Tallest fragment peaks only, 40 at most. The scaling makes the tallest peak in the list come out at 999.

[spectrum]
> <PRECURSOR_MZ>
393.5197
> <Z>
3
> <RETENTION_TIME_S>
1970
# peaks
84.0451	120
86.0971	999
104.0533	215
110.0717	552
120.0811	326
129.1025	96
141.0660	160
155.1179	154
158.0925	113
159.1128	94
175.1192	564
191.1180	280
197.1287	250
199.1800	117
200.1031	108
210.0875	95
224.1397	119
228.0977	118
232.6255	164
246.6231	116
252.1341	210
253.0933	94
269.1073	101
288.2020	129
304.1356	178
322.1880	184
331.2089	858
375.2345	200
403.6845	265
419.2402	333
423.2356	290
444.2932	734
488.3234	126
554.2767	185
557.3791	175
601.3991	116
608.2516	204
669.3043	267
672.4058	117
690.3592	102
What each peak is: 175.1192 [y1 +R] | 322.1880 [y2 +F] | 423.2356 [y3 +T] | 554.2767 [y4 +M] | 669.3043 [y5 +D] | 403.6845 [y6²⁺ +H] | 158.0925 [y1-NH3] | 224.1397 [b2-H2O] | 246.6231 [b4-H2O²⁺] | 608.2516 [b5-NH3] | 304.1356 [b5-H2O²⁺] | 253.0933 [internal HD] | 269.1073 [internal MH] | 84.0451 [imm. Q-NH3] | 86.0971 [imm. L/I] | 104.0533 [imm. M] | 110.0717 [imm. H] | 120.0811 [imm. F]
Peptide: QLMHDMTFR
Confidence: very high, 99%
Alternative assignments: none
Theoretical neutral mass: 1177.5372 Da; Backbone bonds with an ion: 6 of 8; Precursor neutral mass: 1177.537 Da; Residues the ladder does not order: Q1-M3

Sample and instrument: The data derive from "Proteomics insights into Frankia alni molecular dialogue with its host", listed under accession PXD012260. Species of origin: Frankia alni ACN14a. Experimental condition: strain: ACN14a. Digestion enzyme: trypsin. MS/MS acquired on Q Exactive.